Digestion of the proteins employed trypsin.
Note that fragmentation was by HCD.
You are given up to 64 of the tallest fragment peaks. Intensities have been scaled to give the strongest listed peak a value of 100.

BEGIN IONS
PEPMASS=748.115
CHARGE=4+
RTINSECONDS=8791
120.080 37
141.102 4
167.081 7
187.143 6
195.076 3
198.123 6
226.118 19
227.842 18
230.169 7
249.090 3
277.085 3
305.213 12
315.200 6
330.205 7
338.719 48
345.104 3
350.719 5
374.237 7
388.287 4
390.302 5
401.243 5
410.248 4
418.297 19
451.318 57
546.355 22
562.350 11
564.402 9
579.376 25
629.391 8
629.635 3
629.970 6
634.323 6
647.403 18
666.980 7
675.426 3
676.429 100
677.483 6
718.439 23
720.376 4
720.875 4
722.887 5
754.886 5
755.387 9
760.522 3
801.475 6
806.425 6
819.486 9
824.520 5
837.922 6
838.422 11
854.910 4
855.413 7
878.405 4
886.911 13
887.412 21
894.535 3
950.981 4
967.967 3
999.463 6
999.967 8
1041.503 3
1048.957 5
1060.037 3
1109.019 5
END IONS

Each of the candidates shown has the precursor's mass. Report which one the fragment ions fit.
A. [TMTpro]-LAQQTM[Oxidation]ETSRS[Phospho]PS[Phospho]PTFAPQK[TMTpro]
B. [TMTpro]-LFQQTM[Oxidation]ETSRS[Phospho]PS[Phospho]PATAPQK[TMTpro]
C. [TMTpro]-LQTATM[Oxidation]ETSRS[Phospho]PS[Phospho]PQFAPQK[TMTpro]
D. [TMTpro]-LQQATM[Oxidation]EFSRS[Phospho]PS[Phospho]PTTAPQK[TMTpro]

C
The number of matched b and y ions is 7 for A, 7 for B, 12 for C and 7 for D.

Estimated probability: 0.90
Alternatives: [TMTpro]-LQTATM[Oxidation]ETS[Phospho]RSPS[Phospho]PQFAPQK[TMTpro] | 0.05
Fragment matches (first sequence): 451.318 y1, 579.376 y2, 676.429 y3, 338.719 y3^2+, 374.237 y4^2+, 894.535 y5, 418.297 b1, 546.355 b2, 647.403 b3, 718.439 b4, 819.486 b5, 720.376 b10^2+, 562.350 y2-NH3, 330.205 y3-NH3^2+, 629.391 b3-H2O, 801.475 b5-H2O, 754.886 b11-H3PO4^2+, 886.911 b13-H3PO4^2+, 999.463 b15-H3PO4^2+, 390.302 a1, 198.123 internal PQ-CO, 226.118 internal PQ, 249.090 internal TM[Oxidation], 277.085 internal M[Oxidation]E, 120.080 F immonium, 305.213 tag ion, 720.875 b10^2+ M+1, 755.387 b11-H3PO4^2+ M+1, 887.412 b13-H3PO4^2+ M+1, 999.967 b15-H3PO4^2+ M+1